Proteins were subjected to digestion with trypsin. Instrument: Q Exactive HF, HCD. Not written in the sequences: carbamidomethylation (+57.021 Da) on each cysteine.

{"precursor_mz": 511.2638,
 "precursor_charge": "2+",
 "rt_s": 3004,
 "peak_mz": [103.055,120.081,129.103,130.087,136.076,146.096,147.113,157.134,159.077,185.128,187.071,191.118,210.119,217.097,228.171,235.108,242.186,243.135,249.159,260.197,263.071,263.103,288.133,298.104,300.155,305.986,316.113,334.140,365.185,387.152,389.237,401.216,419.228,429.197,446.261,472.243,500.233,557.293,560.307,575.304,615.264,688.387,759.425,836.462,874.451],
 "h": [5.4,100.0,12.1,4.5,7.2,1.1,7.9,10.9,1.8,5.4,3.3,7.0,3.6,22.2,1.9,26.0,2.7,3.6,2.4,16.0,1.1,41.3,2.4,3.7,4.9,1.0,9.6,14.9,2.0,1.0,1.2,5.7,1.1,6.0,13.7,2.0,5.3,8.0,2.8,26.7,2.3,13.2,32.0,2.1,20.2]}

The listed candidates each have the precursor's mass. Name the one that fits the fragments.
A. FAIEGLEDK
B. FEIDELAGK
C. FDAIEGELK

C: FDAIEGELK. Ion matches (b and y): 2 for A, 2 for B and 10 for C.

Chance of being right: 99%
What each peak is: {"147.113": "y1", "260.197": "y2", "389.237": "y3", "446.261": "y4", "575.304": "y5", "688.387": "y6", "759.425": "y7", "874.451": "y8", "263.103": "b2", "334.140": "b3", "129.103": "y1-H2O", "130.087": "y1-NH3", "242.186": "y2-H2O", "557.293": "y5-H2O", "235.108": "a2", "157.134": "int AI-CO", "159.077": "int DA-CO", "185.128": "int AI", "187.071": "int DA", "243.135": "int IE", "298.104": "int EGE-H2O", "300.155": "int DAI", "316.113": "int EGE", "429.197": "int DAIE", "120.081": "Imm-F"}